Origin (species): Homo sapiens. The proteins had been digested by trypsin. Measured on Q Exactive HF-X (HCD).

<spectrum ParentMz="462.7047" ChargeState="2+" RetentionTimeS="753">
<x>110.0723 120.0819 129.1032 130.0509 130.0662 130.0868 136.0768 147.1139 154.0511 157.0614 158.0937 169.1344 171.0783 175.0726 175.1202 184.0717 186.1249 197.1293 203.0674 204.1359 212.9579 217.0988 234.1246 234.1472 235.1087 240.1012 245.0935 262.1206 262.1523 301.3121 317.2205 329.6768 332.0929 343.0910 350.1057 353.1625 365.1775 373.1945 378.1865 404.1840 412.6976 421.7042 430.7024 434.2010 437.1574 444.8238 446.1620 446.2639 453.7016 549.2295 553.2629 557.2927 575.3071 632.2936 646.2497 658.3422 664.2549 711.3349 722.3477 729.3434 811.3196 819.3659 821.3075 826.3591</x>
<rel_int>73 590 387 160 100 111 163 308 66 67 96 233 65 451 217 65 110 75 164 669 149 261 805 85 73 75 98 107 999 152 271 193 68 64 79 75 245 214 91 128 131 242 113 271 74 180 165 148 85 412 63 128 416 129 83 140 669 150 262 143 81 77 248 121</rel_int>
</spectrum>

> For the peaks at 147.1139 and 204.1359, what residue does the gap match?
Here the gap is 57.0220, a match for glycine (G) with its residue mass of 57.0215.

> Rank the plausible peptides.
1. DSM(+15.99)EELGK, 0.99

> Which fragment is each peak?
204.1359 (y2); 175.0726 (a2); 575.3071 (y5); 129.1032 (y1-H2O); 147.1139 (y1); 317.2205 (y3); 722.3477 (y6); 203.0674 (b2); 446.2639 (y4); 658.3422 (y6-CH4SO); 557.2927 (y5-H2O); 130.0868 (y1-NH3); 186.1249 (y2-H2O); 453.7016 (precursor-H2O++); 350.1057 (b3); 353.1625 (y6-NH3++); 332.0929 (b3-H2O)

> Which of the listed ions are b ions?
b2 and b3.